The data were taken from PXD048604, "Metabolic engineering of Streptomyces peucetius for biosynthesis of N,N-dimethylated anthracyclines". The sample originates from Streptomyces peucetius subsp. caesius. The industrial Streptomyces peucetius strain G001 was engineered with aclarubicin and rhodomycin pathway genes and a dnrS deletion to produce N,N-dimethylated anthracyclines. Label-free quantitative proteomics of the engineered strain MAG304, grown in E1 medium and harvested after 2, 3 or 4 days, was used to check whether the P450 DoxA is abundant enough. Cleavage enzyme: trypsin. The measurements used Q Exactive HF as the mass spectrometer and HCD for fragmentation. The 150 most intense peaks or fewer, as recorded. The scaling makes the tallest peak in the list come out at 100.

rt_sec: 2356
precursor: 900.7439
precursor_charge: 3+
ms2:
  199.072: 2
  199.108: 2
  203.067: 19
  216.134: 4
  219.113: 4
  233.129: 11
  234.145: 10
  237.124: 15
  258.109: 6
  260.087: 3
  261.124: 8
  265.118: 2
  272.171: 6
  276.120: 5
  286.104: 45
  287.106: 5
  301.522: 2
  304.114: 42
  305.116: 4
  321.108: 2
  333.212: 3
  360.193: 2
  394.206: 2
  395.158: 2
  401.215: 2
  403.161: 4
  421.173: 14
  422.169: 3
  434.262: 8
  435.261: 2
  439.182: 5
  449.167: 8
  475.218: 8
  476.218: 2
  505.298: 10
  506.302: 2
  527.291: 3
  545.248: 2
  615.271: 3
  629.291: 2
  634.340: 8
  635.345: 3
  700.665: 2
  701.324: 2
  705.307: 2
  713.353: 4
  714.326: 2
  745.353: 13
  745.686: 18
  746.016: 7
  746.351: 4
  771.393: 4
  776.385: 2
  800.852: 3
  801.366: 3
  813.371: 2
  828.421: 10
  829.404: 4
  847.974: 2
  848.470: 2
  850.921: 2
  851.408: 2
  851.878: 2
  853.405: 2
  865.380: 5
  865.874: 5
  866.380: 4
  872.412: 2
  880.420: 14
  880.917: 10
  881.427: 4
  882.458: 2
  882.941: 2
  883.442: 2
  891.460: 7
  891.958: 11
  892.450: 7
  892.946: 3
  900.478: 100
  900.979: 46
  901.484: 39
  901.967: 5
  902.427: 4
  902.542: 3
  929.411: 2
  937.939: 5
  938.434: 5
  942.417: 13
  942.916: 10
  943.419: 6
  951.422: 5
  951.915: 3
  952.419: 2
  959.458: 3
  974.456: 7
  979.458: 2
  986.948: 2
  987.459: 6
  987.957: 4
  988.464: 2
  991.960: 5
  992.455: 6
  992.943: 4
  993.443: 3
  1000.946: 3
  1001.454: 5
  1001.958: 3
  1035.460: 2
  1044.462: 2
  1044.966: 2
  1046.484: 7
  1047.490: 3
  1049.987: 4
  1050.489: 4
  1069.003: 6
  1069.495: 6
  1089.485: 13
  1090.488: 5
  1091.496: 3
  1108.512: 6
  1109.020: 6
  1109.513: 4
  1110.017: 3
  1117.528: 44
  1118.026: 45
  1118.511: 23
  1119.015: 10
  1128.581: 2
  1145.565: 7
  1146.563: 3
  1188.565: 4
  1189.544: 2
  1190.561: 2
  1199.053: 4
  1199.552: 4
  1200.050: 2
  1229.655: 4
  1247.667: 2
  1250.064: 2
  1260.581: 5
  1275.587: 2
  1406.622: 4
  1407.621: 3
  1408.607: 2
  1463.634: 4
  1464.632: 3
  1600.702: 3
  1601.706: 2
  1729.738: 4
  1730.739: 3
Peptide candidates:
1) SDTYPYVDVREDDVSMGHEATVSK	near certain
Monoisotopic mass: 2699.2021 Da | Cleavages seen: 18 of 23 | Precursor neutral mass: 2699.210 Da
Explained peaks:
286.10  b3-H2O
1118.03  y20++ iso1
1117.53  y20++
304.11  b3
203.07  b2
237.12  int. TY-CO
880.42  y16++
233.13  int. YP-CO
828.42  y8
880.92  y16++ iso1
234.15  y2
505.30  y5
261.12  int. YP
634.34  y6
434.26  y4
449.17  b4-H2O
475.22  int. PYVD
1145.57  y11
1046.48  y10
987.46  y18++
1069.00  y19++
1108.51  y20-H2O++
1109.02  y20-H2O++ iso1
938.43  y17++ iso1
1260.58  y12
287.11  b3-H2O iso1
937.94  y17++
276.12  a3
305.12  b3 iso1
771.39  y7
1199.55  y21++ iso1
1109.51  y20-H2O++ iso2
987.96  y18++ iso1
216.13  y2-H2O
1199.05  y21++
1047.49  y10 iso1
333.21  y3
959.46  y9
635.35  y6 iso1
1110.02  y20-H2O++ iso3
1146.56  y11 iso1
1200.05  y21++ iso2
265.12  int. TY
360.19  int. PYV
988.46  y18++ iso2
929.41  y17-NH3++
435.26  y4 iso1
476.22  int. PYVD iso1
506.30  y5 iso1